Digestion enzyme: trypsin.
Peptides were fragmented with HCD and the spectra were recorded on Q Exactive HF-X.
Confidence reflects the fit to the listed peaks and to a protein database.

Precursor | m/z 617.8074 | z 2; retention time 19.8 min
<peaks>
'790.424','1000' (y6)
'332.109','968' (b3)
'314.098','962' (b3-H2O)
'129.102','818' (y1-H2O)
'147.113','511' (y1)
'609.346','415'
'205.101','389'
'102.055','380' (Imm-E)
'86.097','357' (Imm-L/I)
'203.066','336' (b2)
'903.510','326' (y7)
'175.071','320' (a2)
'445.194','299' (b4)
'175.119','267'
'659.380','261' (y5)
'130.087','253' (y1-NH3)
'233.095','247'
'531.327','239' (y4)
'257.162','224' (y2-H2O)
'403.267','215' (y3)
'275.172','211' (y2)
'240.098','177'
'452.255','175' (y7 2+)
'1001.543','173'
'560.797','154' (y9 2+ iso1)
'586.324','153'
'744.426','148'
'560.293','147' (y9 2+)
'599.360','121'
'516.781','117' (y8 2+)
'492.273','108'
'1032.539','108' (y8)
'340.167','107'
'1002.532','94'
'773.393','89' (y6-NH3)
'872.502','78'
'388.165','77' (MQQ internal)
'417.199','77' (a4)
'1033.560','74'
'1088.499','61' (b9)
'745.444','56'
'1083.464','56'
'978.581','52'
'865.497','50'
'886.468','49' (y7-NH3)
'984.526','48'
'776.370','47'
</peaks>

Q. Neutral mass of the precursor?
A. Subtract 1.00728 from the m/z and multiply the result by 2: 1233.600 Da.

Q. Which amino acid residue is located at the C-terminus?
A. Lysine, written K.

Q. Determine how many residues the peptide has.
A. Residue count: 10.

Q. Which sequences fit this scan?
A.
  DSEIMQQKQK 0.99

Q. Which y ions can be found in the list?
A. y1, y2, y3, y4, y5, y6, y7, y8 and y9.